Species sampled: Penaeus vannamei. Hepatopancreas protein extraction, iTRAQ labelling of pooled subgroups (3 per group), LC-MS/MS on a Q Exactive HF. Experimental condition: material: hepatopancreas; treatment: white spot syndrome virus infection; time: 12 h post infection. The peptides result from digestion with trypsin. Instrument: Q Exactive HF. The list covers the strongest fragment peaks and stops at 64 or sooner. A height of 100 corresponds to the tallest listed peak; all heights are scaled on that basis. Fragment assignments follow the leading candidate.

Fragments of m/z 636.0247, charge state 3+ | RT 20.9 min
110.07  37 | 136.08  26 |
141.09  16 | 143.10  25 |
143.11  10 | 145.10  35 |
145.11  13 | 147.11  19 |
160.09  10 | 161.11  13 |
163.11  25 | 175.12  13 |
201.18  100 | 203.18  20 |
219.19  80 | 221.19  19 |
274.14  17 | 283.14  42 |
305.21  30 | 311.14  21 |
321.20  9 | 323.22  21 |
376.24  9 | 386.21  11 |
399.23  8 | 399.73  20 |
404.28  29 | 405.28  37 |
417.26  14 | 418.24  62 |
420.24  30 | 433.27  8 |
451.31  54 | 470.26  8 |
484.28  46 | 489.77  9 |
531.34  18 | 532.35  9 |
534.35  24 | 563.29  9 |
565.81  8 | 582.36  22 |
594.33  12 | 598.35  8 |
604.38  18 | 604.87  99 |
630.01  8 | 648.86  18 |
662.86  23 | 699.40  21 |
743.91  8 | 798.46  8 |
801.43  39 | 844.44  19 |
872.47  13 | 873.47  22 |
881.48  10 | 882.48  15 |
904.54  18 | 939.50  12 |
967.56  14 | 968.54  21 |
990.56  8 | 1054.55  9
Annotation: 451.31 [y(1) +K(+304.21)], 582.36 [y(2) +M], 939.50 [y(5) +YGH], 470.26 [y(5)^2+], 743.91 [y(7)^2+ +K(+304.21)D], 420.24 [b(1) +(+304.21)-D], 967.56 [b(3) +K(+304.21)D], 484.28 [b(3)^2+], 565.81 [b(4)^2+ +Y], 594.33 [b(5)^2+ +G], 662.86 [b(6)^2+ +H], 630.01 [prec-H2O^3+], 110.07 [H immonium], 136.08 [Y immonium], 305.21 [intact tag]
Suggested sequence: (+304.21)-DK(+304.21)DYGHMK(+304.21)
Conf.: 99%
Other possibilities: none in contention
Modified residues: an iTRAQ 8-plex tag on the N-terminus, an iTRAQ 8-plex tag on K2 and an iTRAQ 8-plex tag on K8
Formula: C63[13C]21H136N21[15N]3O23S
Calculated monoisotopic mass: 1905.0546 Da
Intensity explained: 23%
Taxon: Penaeus vannamei
Observed mass: 1905.052 Da